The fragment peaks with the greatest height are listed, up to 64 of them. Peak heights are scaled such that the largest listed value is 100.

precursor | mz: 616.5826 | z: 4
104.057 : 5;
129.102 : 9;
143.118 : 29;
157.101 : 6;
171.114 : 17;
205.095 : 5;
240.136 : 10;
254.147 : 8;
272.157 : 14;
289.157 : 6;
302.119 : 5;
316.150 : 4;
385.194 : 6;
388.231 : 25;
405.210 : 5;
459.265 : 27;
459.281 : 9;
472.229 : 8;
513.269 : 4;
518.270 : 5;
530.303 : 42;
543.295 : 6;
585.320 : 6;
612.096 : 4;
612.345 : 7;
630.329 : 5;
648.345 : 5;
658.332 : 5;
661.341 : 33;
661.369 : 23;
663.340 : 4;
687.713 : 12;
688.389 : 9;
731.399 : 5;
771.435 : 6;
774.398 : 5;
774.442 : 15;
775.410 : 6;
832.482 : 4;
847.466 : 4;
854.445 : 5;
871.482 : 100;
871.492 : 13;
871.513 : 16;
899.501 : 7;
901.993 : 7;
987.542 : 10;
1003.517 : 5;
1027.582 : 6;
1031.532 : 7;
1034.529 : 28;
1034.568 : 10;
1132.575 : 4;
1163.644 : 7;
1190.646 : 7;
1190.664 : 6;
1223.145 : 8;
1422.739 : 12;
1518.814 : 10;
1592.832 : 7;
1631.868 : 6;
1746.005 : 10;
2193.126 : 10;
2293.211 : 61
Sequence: GITMSVEKVDIQKYPLMAAVNR, probability 0.99
PTMs: none | Theoretical neutral mass: 2462.3025 Da | Mass error: -0.5 ppm | Matched intensity: 64% | Bond coverage: 14 of 21 | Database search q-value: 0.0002
Fragment annotation: 143.12 (a2) | 171.11 (b2) | 254.15 (b3-H2O) | 272.16 (b3) | 289.16 (y2) | 316.15 (int SVE) | 385.19 (b4-H2O) | 388.23 (y3) | 459.27 (y4) | 472.23 (b5-H2O) | 513.27 (y5-NH3) | 530.30 (y5) | 661.34 (y6) | 687.71 (y18(3+)) | 731.40 (y19(3+)) | 774.44 (y7) | 854.45 (y8-NH3) | 871.48 (y8) | 901.99 (b16(2+)) | 987.54 (y17(2+)) | 1034.53 (y9) | 1518.81 (y13) | 1592.83 (b14) | 1746.01 (y15) | 2293.21 (y20)

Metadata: Source species: Fasciola hepatica. The sample: material: extracellular vesicles from excretory-secretory products; time: adult stage, 5 h culture; extract: gravity flow dialysis isolation. Protein cleavage by trypsin.